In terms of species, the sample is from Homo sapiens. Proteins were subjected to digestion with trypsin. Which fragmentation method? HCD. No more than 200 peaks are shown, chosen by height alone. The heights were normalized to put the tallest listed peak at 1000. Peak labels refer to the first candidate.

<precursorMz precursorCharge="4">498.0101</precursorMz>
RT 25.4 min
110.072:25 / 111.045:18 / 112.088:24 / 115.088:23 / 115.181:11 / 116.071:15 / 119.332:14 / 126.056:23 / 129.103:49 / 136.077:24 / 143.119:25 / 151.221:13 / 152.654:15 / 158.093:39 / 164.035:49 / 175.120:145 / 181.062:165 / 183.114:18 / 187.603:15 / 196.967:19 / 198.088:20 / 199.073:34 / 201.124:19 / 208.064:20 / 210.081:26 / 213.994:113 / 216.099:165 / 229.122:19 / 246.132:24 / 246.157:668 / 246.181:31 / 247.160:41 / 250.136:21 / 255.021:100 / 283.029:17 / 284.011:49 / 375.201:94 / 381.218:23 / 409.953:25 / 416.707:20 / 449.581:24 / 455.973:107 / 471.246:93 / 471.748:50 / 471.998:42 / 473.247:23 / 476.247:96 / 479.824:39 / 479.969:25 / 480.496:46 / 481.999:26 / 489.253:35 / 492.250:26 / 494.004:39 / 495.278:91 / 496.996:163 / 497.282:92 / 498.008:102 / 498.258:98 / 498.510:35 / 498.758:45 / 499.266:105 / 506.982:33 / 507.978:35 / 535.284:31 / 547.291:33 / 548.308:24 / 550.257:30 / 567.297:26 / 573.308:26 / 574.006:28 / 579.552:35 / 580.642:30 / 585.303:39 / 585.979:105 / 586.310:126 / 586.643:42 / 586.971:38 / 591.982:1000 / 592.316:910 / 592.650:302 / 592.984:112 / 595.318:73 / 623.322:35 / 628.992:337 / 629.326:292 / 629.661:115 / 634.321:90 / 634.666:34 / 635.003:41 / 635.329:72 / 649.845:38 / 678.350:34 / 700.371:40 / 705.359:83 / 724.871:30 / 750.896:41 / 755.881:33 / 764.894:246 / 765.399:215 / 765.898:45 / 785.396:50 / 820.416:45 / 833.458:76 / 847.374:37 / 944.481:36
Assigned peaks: y1 = 175.120; y2 = 246.157; y3 = 375.201; y4 = 476.247; y5 = 547.291; y6 = 634.321; y7 = 705.359; y8 = 833.458; y9++ = 495.278; y11++ = 595.318; y14+++ = 535.284; y16+++ = 591.982; y17+++ = 634.666; b2 = 216.099; b12++ = 678.350; y1-NH3 = 158.093; y11-H2O++ = 586.310; b2-H2O = 198.088; b2-NH3 = 199.073; prec++++ = 498.008; R-NH3 immonium = 112.088; y2 isotope = 247.160; prec++++ isotope = 498.258; prec++++ 2nd isotope = 498.510; prec++++ 3rd isotope = 498.758; y16+++ isotope = 592.316; y16+++ 2nd isotope = 592.650; y16+++ 3rd isotope = 592.984; y17+++ isotope = 635.003; y6 isotope = 635.329
Candidates, best first:
1. SQGLREEAERKASATEAR [high]
Elemental formula: C79H137N29O31 | Theoretical neutral mass: 1988.0035 Da | Precursor error: +3.9 ppm | Bonds covered: 13 of 17 | Stretches of unproven order: G3-L4, R5-E7, A8-E9